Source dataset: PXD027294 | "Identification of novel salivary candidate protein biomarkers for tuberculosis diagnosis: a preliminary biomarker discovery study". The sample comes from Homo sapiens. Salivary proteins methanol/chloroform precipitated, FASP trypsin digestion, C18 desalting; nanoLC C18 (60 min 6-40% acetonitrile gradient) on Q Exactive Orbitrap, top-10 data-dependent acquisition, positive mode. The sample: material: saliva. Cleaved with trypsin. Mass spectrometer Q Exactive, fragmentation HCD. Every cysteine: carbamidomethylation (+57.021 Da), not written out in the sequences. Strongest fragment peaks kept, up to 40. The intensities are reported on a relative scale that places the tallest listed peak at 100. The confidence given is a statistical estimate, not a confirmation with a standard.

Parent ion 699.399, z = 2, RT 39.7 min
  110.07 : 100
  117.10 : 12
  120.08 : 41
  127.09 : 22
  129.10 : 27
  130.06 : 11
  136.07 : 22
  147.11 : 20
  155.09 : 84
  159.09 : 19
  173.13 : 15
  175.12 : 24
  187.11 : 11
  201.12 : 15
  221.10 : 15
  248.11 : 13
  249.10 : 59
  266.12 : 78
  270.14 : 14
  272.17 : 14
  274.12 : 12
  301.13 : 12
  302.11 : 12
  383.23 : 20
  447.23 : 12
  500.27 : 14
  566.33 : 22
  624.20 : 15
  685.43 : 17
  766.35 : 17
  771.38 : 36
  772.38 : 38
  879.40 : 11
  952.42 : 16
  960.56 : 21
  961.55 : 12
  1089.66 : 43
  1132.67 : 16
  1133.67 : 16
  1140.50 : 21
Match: HQPTAIIAK[Carbamyl]TFK, probability 30%
Precursor neutral mass: 1396.783 Da
Fragment annotation: 110.07 = H immonium | 120.08 = F immonium | 129.10 = y1-H2O | 147.11 = y1 | 248.11 = b2-H2O | 249.10 = b2-NH3 | 266.12 = b2 | 270.14 = internal PTA | 383.23 = internal PTAI | 566.33 = y4 | 1132.67 = y10